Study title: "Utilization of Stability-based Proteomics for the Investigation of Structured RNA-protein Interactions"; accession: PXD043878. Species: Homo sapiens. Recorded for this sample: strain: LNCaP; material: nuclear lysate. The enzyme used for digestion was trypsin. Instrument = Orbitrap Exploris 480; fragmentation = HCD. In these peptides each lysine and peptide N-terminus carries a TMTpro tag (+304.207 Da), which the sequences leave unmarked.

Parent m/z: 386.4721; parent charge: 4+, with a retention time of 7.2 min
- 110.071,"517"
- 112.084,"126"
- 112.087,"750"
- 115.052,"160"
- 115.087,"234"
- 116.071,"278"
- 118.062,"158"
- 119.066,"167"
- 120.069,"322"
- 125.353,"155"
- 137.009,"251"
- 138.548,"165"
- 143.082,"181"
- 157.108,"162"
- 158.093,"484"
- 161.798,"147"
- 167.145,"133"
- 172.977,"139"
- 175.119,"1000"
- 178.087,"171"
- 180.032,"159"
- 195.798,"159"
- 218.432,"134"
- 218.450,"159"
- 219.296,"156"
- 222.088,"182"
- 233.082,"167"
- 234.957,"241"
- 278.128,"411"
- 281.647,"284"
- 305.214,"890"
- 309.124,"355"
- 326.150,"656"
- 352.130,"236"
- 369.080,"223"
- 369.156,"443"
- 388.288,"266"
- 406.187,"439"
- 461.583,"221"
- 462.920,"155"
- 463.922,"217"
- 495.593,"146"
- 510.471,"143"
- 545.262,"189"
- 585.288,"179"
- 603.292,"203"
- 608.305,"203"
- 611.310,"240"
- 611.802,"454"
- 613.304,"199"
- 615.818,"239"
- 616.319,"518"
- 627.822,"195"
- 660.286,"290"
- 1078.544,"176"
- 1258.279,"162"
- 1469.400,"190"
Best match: EKDRQCR
Estimated probability: 0.99
Modifications: only the fixed ones | Molecular formula: C51[13C]14H113N17[15N]4O19S | Intensity explained: 31% | Bond coverage: 4 of 6 | Observed mass: 1541.859 Da
Annotated peaks: Imm-R-NH3 112.087 | y1-H2O+ 157.108 | y1-NH3+ 158.093 | y1+ 175.119 | y2+ 278.128 | y4++ 281.647 | cleaved tag 305.214 | y3+ 406.187 | y4-NH3+ 545.262 | y5-NH3+ 660.286